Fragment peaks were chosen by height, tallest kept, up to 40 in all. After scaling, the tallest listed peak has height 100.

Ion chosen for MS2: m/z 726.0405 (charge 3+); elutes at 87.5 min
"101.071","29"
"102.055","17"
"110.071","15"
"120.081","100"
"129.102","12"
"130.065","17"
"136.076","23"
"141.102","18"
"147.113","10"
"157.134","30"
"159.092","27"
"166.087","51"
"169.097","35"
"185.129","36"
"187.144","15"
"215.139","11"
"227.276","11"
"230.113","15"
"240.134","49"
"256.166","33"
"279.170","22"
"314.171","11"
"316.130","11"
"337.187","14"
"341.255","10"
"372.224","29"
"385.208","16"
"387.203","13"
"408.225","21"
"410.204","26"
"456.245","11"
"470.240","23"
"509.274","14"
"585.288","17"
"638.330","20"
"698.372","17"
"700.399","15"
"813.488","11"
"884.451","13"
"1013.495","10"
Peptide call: LAAIEAEWETQPAPAAFTLF
Probability correct: 90%
Other contenders: n/a
PTMs: none | Theoretical neutral mass: 2175.0888 Da | Error: +5.0 ppm | Matched intensity: 72% | Backbone bonds with an ion: 7 of 19 | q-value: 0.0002 | Precursor neutral mass: 2175.100 Da
Identified fragments: 120.081: imm(F), 166.087: y1+, 240.134: int. APA, 185.129: b2+, 169.097: int. PA, 256.166: b3+, 157.134: a2+, 101.071: imm(Q), 159.092: imm(W), 279.170: y2+, 408.225: int. PAPAA, 141.102: int. PA-CO, 698.372: b7+, 102.055: imm(E), 385.208: int. AAIE, 230.113: int. TQ, 187.144: int. TL-CO, 509.274: y4-H2O+, 337.187: int. PAPA, 387.203: int. PAAF, 884.451: b8+, 215.139: int. TL, 314.171: int. AIE, 316.130: int. EW, 1013.495: b9+

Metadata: Proteins were digested with trypsin. Note that fragmentation was by HCD.